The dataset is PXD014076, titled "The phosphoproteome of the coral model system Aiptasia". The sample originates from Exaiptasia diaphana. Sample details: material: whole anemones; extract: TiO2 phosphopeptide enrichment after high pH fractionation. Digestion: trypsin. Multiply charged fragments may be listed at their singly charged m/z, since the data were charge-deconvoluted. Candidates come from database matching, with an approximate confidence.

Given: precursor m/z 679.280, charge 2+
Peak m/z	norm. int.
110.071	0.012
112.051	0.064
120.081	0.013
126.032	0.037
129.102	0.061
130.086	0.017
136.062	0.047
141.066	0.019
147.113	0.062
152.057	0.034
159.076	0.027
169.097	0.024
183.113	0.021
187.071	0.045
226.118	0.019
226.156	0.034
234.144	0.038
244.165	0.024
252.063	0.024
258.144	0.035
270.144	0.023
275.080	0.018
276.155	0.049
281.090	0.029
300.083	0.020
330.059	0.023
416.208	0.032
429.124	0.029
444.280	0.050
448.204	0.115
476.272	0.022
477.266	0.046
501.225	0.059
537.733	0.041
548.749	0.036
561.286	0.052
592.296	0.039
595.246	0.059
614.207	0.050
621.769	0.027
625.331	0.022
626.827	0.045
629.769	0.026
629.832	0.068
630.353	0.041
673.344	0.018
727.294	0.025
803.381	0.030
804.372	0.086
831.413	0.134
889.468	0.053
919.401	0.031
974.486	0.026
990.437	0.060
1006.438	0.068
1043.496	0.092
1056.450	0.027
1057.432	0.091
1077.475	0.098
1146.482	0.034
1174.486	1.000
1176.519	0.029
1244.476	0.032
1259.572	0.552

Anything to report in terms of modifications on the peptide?
Yes. On the peptide: phosphorylation on S2.

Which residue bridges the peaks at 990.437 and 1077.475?
The interval measures 87.038 and matches serine (S), residue mass 87.032.

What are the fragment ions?
147.113 y(1), 276.155 y(2), 448.204 y(4), 561.286 y(5), 804.372 y(7), 990.437 y(9), 1077.475 y(10), 1244.476 y(11), 281.090 b(2), 129.102 y(1)-18, 130.086 y(1)-17, 258.144 y(2)-18, 1146.482 y(11)-98, 183.113 b(2)-98, 270.144 b(3)-98

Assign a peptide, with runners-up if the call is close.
{"IS[Phospho]SGENEIGDEK": "99%"}

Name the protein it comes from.
Uncharacterized protein (A0A913Y7U2), residues 60 to 71.

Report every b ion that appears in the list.
b2.

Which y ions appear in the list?
y1, y2, y4, y5, y7, y9, y10 and y11.

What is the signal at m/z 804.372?
m/z 804.372 is labelled y(7), which refers to the last 7 residues (NEIGDEK), charge 1+.